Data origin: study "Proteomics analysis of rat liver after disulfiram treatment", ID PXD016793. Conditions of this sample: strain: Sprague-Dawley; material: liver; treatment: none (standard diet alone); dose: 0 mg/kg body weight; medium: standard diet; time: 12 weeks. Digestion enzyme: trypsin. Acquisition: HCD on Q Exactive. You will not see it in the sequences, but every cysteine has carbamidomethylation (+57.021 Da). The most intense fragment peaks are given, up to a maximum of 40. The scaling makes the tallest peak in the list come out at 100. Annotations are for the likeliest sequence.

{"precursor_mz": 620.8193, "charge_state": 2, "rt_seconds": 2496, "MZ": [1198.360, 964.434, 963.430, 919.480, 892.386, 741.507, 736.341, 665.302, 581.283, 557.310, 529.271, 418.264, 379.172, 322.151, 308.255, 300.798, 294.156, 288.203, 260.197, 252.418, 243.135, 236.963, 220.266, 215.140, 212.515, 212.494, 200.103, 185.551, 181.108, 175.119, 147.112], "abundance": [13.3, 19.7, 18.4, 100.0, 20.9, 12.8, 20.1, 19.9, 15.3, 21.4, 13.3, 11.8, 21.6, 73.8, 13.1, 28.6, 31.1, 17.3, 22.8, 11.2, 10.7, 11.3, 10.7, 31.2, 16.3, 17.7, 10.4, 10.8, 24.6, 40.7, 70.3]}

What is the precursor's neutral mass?
1239.624 Da, i.e. (m/z − 1.00728) × 2.

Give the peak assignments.
147.112 → y1
260.197 → y2
294.156 → a3
322.151 → b3
379.172 → b4
418.264 → y4
665.302 → b8
736.341 → b9
892.386 → b11-H2O
919.480 → y11
963.430 → b12-H2O
964.434 → b12-H2O isotope

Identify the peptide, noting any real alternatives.
* [Acetyl]-AAHGGSAAASSALK | 0.99